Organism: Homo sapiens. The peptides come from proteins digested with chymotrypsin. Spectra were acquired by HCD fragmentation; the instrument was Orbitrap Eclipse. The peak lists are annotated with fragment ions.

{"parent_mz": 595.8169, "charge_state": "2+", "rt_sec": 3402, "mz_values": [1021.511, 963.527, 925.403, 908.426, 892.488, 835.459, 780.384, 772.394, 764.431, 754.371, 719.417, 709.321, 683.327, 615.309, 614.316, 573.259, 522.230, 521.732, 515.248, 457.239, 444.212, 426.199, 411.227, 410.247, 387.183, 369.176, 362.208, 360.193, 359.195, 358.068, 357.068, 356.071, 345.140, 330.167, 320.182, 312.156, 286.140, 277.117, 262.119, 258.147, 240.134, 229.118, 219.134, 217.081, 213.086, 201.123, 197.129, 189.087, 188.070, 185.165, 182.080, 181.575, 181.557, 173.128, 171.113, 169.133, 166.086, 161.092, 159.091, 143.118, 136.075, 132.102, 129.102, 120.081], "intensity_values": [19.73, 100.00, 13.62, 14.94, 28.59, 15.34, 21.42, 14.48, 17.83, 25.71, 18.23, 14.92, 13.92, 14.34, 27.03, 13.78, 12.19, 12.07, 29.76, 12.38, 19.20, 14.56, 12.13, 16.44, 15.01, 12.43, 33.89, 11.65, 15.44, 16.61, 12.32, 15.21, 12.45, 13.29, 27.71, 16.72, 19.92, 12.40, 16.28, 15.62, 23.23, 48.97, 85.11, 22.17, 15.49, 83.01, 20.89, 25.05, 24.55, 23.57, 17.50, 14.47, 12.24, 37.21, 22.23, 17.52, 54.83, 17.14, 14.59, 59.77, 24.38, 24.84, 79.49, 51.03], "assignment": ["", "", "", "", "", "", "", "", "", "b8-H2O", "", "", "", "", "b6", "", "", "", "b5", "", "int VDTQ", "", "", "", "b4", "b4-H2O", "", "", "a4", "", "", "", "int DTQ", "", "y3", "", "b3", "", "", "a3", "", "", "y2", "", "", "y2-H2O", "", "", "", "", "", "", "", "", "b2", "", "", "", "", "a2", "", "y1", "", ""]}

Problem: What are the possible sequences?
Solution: AVDTQVGTVTSL (near certain, 99%)